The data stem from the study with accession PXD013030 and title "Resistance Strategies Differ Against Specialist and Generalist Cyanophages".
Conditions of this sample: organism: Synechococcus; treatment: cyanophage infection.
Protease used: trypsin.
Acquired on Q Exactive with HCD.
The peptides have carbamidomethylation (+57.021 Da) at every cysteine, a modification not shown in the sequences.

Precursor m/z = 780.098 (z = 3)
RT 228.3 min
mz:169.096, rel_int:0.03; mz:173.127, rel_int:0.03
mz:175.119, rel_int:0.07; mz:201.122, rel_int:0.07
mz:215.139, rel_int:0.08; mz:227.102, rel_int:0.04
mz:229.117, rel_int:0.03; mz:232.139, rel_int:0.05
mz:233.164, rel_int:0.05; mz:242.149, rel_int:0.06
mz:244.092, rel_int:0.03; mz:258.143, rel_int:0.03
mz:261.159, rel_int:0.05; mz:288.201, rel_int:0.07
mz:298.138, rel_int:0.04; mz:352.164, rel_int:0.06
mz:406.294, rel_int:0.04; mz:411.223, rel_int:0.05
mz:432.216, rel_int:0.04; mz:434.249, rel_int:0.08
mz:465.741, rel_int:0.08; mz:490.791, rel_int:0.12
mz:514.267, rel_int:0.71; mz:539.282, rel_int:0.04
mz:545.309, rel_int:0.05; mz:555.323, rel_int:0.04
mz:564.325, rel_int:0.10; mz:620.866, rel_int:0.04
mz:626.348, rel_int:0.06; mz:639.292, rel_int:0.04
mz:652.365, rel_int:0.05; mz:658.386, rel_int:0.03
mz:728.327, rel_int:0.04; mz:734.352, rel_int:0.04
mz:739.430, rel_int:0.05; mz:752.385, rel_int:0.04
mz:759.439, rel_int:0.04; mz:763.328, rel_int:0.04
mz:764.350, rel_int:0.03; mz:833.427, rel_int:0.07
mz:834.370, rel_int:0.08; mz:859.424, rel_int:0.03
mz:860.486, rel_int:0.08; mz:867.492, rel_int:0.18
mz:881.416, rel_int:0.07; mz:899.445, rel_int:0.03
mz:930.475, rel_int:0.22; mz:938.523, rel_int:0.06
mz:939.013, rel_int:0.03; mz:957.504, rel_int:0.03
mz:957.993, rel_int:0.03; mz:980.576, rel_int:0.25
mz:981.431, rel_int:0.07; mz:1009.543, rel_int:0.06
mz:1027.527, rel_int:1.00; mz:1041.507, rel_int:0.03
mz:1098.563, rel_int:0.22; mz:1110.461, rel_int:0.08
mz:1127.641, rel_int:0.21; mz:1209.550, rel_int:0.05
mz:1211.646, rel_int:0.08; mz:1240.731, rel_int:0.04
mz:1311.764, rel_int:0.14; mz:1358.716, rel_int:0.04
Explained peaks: y7 833.43, y8 +P 930.48, y8²⁺ 465.74, y9 +P 1027.53, y9²⁺ 514.27, y10 +A 1098.56, y11 +L 1211.65, y12 +F 1358.72, b6 626.35, b7 +I 739.43, b8 +Q 867.49, b8²⁺ 434.25, b9 +I 980.58, b9²⁺ 490.79, b10 +F 1127.64, b10²⁺ 564.33, b11 +L 1240.73, b11²⁺ 620.87, b12 +A 1311.76, y2-H2O 258.14, int AP 169.10, int SL-CO 173.13, int SL 201.12, int PE 227.10, int VE 229.12, int IF-CO 233.16, int IQ 242.15, int IF 261.16, int PEA 298.14, int LPEA 411.22, int PEAIQ 539.28, int PPSVEE 639.29, int PEAIQI 652.37
Proposed peptide: KSLPEAIQIFLAPPSVEELEK (99%)
Modifications: none
Chemical formula: C108H176N24O33
Share of listed intensity explained: 74%